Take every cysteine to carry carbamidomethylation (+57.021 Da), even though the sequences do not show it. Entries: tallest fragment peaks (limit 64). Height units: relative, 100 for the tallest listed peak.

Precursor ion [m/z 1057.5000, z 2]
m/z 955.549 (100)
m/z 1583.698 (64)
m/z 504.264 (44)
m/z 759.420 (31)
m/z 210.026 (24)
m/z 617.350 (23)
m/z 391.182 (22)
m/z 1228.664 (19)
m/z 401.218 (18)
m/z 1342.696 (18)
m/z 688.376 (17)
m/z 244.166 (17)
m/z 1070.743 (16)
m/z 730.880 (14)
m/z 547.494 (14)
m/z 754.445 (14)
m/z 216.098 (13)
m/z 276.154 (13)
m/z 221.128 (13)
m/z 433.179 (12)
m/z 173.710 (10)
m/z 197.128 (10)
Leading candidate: TFTDCFNCLPVAAIIDEK
Estimated probability: 99%
PTMs: only the fixed ones; Bond coverage: 9 of 17; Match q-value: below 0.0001; Taxon: Caenorhabditis elegans; Observed mass: 2112.985 Da; Order not fixed by the main ion series: T1-F6, C8-L9, P10-V11, E17-K18
Peak annotations:
955.549  y9
504.264  y4
759.420  y7
617.350  y5
391.182  y3
1228.664  y11
1342.696  y12
688.376  y6
276.154  y2
221.128  a2
197.128  PV internal

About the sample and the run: The analysed material came from Caenorhabditis elegans. Recorded for this sample: material: whole worms; extract: tryptic digest of worm lysate. The peptides result from digestion with trypsin. Instrument = Q Exactive.